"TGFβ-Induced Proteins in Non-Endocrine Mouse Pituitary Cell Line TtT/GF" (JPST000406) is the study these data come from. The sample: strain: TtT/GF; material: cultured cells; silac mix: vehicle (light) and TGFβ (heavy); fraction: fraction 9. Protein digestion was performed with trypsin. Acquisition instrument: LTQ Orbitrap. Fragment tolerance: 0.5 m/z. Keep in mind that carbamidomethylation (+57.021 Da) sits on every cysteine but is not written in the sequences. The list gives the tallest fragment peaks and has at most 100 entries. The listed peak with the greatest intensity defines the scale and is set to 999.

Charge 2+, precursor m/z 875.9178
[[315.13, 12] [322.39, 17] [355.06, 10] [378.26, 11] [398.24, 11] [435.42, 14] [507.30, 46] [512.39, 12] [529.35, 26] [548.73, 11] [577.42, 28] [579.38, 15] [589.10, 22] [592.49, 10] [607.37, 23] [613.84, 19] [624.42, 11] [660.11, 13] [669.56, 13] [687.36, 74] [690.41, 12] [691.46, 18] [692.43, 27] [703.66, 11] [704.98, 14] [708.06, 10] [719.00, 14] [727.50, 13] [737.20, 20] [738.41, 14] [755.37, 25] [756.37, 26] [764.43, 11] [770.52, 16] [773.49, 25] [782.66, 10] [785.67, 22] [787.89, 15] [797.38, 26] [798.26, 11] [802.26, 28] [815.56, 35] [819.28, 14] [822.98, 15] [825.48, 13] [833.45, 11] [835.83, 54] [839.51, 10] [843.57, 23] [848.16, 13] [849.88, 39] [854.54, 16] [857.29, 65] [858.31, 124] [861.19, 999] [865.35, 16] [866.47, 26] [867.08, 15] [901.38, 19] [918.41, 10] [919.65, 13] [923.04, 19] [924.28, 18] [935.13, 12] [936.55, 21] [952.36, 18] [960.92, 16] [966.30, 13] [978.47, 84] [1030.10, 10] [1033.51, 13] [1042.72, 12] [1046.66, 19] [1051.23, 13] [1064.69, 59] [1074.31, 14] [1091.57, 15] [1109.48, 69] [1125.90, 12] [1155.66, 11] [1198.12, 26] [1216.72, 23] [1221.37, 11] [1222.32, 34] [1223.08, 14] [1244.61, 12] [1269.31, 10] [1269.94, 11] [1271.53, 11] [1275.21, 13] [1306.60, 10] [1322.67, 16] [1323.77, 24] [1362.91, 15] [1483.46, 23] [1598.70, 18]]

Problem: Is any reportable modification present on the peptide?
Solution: Yes, this peptide has a heavy SILAC label on K14.

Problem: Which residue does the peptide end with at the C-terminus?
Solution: Lysine (K).

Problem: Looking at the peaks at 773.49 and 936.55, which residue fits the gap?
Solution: It works out to 163.06, which fits tyrosine (Y) (residue mass 163.06).

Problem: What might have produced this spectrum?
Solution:
- SNILTLMYQCMQDK[Label:13C(6)] [almost certain, 99%]

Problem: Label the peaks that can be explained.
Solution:
529.35	b5
687.36	y5
755.37	b7-H2O
756.37	b7-NH3
773.49	b7
797.38	y6-H2O
798.26	y6-H2O 13C
815.56	y6
936.55	b8
978.47	y7
1064.69	b9
1109.48	y8
1323.77	y10